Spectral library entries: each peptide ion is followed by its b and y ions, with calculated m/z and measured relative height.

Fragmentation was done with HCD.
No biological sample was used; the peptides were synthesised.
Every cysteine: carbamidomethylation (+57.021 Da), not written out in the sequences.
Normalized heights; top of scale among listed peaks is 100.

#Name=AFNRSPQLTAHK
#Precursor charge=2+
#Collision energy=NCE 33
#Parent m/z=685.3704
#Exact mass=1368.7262
|Ion m/z|relative abundance|Annotation|
|---|---|---|
|1086.5691|100|b10|
|284.1717|55|y2|
|612.3176|33|b11^2|
|1015.5320|26|b9|
|355.2088|19|y3|
|801.4002|18|b7|
|147.1128|16|y1|
|914.4843|16|b8|
|456.2565|15|y4|
|576.2889|14|b5|
|1223.6279|13|b11|
|508.2696|12|b9^2|
|489.2568|10|b4|
|794.4519|9|y7|
|401.2037|7|b7^2|
|457.7458|5|b8^2|
|543.7881|5|b10^2|
|569.3406|5|y5|
|881.4839|5|y8|
|1151.6279|3|y10|

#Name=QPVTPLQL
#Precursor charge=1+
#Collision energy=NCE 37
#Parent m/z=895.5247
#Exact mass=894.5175
|Ion m/z|relative abundance|Annotation|
|---|---|---|
|260.1605|100|y2|
|470.2973|73|y4|
|325.1870|71|b3|
|764.4301|29|b7|
|226.1186|26|b2|
|571.3450|26|y5|
|426.2347|21|b4|
|373.2445|20|y3|
|132.1019|9|y1|

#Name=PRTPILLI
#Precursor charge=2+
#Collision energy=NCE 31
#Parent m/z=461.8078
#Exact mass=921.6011
|Ion m/z|relative abundance|Annotation|
|---|---|---|
|678.4297|100|b6|
|565.3456|43|b5|
|791.5138|25|b7|
|245.1860|16|y2|
|132.1019|15|y1|
|283.1765|6|b5^2|
|339.7185|6|b6^2|
|254.1611|2|b2|
|355.2088|2|b3|

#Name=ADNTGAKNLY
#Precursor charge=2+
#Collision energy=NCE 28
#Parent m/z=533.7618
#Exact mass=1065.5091
|Ion m/z|relative abundance|Annotation|
|---|---|---|
|182.0812|100|y1|
|665.3617|46|y6|
|885.4424|35|b9|
|772.3584|25|b8|
|187.0713|18|b2|
|402.1619|16|b4|
|766.4094|14|y7|
|295.1652|12|y2|
|537.3031|12|y4|
|301.1143|9|b3|
|608.3402|9|y5|
|880.4523|9|y8|
|443.2249|8|b9^2|
|658.3155|6|b7|
|409.2082|5|y3|
|386.6828|4|b8^2|
|440.7298|4|y8^2|
|530.2205|3|b6|
|383.7083|2|y7^2|
|995.4792|2|y9|
|498.2433|1|y9^2|

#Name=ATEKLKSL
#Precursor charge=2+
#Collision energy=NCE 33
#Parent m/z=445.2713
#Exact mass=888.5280
|Ion m/z|relative abundance|Annotation|
|---|---|---|
|219.1339|100|y2|
|588.4079|90|y5|
|173.0921|84|b2|
|409.7527|84|y7^2|
|717.4505|80|y6|
|347.2289|73|y3|
|543.3137|69|b5|
|132.1019|68|y1|
|460.3130|60|y4|
|379.7240|36|b7^2|
|818.4982|25|y7|
|430.2296|13|b4|
|671.4086|13|b6|
|758.4407|11|b7|
|359.2289|9|y6^2|

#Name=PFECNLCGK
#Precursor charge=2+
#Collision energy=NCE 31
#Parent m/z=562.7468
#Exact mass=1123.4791
|Ion m/z|relative abundance|Annotation|
|---|---|---|
|880.3652|100|y7|
|1027.4336|86|y8|
|751.3226|46|y6|
|364.1649|41|y3|
|245.1284|40|b2|
|204.1343|23|y2|
|374.1711|16|b3|
|591.2919|14|y5|
|477.2490|12|y4|
|514.2204|8|y8^2|
|648.2446|7|b5|
|761.3287|7|b6|
|147.1128|6|y1|
|534.2017|5|b4|
|921.3593|2|b7|

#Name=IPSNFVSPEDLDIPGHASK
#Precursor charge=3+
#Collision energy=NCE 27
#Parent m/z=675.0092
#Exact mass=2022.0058
|Ion m/z|relative abundance|Annotation|
|---|---|---|
|596.3151|100|y6|
|824.4261|24|y8|
|1086.5103|21|b10|
|1314.6212|21|b12|
|745.3879|20|b7|
|298.6612|16|y6^2|
|658.3559|16|b6|
|709.3992|13|y7|
|639.8199|11|y12^2|
|683.3359|8|y13^2|
|355.2032|6|y7^2|
|971.4833|6|b9|
|1052.5371|6|y10|
|469.2587|5|y9^2|
|499.2623|5|y5|
|559.2875|4|b5|
|906.9418|4|y17^2|
|937.5101|4|y9|
|211.1441|3|b2|
|234.1448|3|y2|
|305.1819|3|y3|
|412.7167|3|y8^2|
|526.7722|3|y10^2|
|806.4043|3|y15^2|
|955.4681|3|y18^2|
|147.1128|2|y1|
|442.2408|2|y4|
|732.8701|2|y14^2|
|863.4258|2|y16^2|
|895.4414|2|b17^2|
|1181.5797|2|y11|
|1278.6324|2|y12|
|1427.7053|2|b13|
|412.2191|1|b4|
|591.2935|1|y11^2|
|1199.5942|1|b11|
|1365.6644|1|y13|

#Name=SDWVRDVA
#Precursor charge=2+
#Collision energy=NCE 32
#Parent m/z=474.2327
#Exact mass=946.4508
|Ion m/z|relative abundance|Annotation|
|---|---|---|
|745.3992|100|y6|
|559.3198|80|y5|
|759.3420|38|b6|
|460.2514|37|y4|
|203.0663|25|b2|
|860.4261|12|y7|
|389.1456|7|b3|
|858.4105|4|b7|
|380.1747|3|b6^2|
|644.3151|3|b5|
|189.1234|2|y2|
|373.2032|2|y6^2|